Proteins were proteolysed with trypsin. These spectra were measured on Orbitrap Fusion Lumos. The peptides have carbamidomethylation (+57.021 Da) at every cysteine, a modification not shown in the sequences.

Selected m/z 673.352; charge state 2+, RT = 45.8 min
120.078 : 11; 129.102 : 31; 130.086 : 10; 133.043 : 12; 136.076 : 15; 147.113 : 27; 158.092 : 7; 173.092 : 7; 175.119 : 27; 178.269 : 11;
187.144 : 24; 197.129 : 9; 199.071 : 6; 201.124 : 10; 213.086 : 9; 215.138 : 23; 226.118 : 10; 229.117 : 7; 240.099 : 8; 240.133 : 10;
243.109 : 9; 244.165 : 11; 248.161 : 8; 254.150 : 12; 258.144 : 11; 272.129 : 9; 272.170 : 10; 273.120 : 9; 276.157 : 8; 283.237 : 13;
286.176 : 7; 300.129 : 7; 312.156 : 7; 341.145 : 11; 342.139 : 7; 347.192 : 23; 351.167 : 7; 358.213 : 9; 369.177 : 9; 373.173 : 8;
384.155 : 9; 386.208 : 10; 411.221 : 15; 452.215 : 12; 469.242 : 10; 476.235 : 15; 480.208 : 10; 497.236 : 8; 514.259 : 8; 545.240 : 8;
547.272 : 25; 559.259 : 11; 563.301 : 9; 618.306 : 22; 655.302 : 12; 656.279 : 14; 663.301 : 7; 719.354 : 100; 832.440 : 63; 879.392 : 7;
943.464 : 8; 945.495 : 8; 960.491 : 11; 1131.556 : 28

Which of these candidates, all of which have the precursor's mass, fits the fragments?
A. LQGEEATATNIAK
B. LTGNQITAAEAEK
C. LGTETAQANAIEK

Result: B, LTGNQITAAEAEK. Matched b and y ions per candidate: 1 for A, 13 for B and 3 for C.

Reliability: 99%
Interpreted peaks:
| m/z | ion |
|---|---|
| 147.113 | y1 +K |
| 276.157 | y2 +E |
| 347.192 | y3 +A |
| 476.235 | y4 +E |
| 547.272 | y5 +A |
| 618.306 | y6 +A |
| 719.354 | y7 +T |
| 832.440 | y8 +I |
| 960.491 | y9 +Q |
| 1131.556 | y11 +GN |
| 215.138 | b2 +LT |
| 386.208 | b4 +GN |
| 514.259 | b5 +Q |
| 129.102 | y1-H2O |
| 130.086 | y1-NH3 |
| 258.144 | y2-H2O |
| 943.464 | y9-NH3 |
| 197.129 | b2-H2O |
| 254.150 | b3-H2O |
| 369.177 | b4-NH3 |
| 497.236 | b5-NH3 |
| 187.144 | a2 |
| 244.165 | a3 |
| 173.092 | internal-TA |
| 243.109 | internal-NQ |
| 273.120 | internal-TGN |
| 286.176 | internal-ITA |
| 300.129 | internal-GNQ |
| 373.173 | internal-TAAE |